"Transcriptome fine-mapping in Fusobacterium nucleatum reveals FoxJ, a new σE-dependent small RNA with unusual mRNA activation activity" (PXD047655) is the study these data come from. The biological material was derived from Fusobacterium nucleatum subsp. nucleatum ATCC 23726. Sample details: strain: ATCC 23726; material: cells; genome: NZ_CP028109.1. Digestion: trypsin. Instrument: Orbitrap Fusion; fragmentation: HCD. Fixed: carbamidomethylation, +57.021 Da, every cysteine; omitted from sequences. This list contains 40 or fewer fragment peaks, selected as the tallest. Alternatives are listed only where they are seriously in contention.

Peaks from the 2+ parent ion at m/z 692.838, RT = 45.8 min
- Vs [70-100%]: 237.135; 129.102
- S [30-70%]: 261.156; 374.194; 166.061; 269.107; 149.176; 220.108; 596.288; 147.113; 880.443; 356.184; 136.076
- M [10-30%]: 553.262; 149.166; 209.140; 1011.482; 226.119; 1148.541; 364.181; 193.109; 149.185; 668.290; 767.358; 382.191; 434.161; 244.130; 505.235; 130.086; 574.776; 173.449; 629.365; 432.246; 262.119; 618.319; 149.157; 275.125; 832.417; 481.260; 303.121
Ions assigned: 147.113 -> y1 +K; 261.156 -> y2 +N; 553.262 -> y4 +YE; 668.290 -> y5 +D; 767.358 -> y6 +V; 880.443 -> y7 +I; 1011.482 -> y8 +M; 1148.541 -> y9 +H; 574.776 -> y9^2; 237.135 -> b2 +VH; 374.194 -> b3 +H; 505.235 -> b4 +M; 618.319 -> b5 +I; 832.417 -> b7 +VD; 129.102 -> y1-18; 130.086 -> y1-17; 244.130 -> y2-17; 356.184 -> b3-18; 209.140 -> a2; 269.107 -> internal-HM; 275.125 -> internal-HH; 382.191 -> internal-HMI; 481.260 -> internal-HMIV; 136.076 -> Imm-Y
Sequence: VHHMIVDYENK (prob. 0.99)
PTMs: none
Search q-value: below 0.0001
From protein: ROK family protein (xylR, D5RDU4)
Protein's organism: Fusobacterium nucleatum